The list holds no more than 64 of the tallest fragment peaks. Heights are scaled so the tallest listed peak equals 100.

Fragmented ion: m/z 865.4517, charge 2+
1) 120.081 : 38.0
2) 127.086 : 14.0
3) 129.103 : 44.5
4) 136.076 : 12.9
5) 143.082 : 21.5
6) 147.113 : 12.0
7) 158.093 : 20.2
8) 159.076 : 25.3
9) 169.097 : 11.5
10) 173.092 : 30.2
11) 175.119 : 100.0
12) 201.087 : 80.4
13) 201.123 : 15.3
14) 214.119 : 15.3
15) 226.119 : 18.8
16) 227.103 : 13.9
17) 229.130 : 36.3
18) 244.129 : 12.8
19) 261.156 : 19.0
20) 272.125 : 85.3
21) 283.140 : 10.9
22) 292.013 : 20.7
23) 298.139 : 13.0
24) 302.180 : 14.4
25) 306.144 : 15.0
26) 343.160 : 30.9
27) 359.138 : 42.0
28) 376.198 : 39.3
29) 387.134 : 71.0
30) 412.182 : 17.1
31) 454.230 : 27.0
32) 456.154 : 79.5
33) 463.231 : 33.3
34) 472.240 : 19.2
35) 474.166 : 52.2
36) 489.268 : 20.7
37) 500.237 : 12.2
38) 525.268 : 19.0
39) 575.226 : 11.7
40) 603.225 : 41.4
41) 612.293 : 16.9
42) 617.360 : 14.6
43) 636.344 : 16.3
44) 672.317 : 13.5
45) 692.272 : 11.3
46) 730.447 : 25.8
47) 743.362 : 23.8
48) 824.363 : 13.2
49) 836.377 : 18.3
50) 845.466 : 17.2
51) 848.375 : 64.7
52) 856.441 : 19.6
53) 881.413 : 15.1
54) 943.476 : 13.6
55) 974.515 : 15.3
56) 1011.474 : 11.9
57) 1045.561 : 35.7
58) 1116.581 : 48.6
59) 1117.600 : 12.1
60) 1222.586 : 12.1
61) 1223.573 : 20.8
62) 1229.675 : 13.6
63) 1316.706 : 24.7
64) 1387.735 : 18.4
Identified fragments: y1 +K at 147.113, y2 +N at 261.156, y4 +DI at 489.268, y5 +K at 617.360, y6 +L at 730.447, y7 +D at 845.466, y8 +E at 974.515, y9 +A at 1045.561, y10 +A at 1116.581, y11 +L at 1229.675, y12 +S at 1316.706, y13 +A at 1387.735, b2 +AE at 201.087, b3 +A at 272.125, b4 +A at 343.160, y1-H2O at 129.103, y4-NH3 at 472.240, a2 at 173.092, a3 at 244.129, p-H2O(2+) at 856.441, int AAA at 214.119
Candidate: AEAAASLAAEDLKDINK
Match probability: 0.99
Modified residues: none | Error: -0.3 ppm | Bond coverage: 14 of 16 | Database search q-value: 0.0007 | Observed mass: 1728.889 Da | Stretches of unproven order: A1-E2, D14-I15

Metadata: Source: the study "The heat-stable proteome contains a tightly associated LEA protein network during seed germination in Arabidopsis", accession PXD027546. The material is from Arabidopsis thaliana. The study follows Arabidopsis seed germination over 72 hours, from dry seed through 24, 36, 48, 60 and 72 hours after imbibition. It focuses on the heat-stable proteome, including late embryogenesis abundant proteins, alongside primary metabolites. Three biological replicates per time point were used for proteomics. Recorded for this sample: strain: Col-0; genotype: wild type; extract: heat-stable protein fraction. The peptides result from digestion with trypsin. Data were collected with HCD fragmentation on Q Exactive HF.